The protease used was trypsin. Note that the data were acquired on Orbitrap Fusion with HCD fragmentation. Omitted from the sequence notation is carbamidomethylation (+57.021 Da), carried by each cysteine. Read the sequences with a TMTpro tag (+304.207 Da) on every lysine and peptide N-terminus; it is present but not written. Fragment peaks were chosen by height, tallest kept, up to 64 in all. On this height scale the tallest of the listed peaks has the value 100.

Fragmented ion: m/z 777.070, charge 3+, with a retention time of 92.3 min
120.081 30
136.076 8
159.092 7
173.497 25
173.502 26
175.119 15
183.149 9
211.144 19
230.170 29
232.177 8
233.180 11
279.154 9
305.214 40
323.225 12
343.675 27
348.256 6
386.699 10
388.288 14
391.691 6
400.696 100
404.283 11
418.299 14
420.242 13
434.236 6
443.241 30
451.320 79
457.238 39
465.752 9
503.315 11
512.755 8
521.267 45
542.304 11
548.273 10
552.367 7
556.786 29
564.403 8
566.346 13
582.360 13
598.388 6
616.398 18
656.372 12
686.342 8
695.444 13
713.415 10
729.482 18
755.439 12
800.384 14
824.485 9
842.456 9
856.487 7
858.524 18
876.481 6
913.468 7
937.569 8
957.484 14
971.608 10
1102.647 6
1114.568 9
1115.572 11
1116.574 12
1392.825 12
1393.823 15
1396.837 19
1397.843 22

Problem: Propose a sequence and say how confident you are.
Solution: {"DHENIQAFLDEFDK": 0.99}

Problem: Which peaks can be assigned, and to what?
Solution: imm F 120.08, b2^2 279.15, cleaved tag 305.21, b3^2 343.68, b4-18^2 391.69, b4^2 400.70, b1 420.24, y1 451.32, b5^2 457.24, b6-17^2 512.76, b6^2 521.27, b7-17^2 548.27, b7^2 556.79, y2 566.35, b3 686.34, y3 713.42, b4 800.38, y4 842.46, b5 913.47, y5 957.48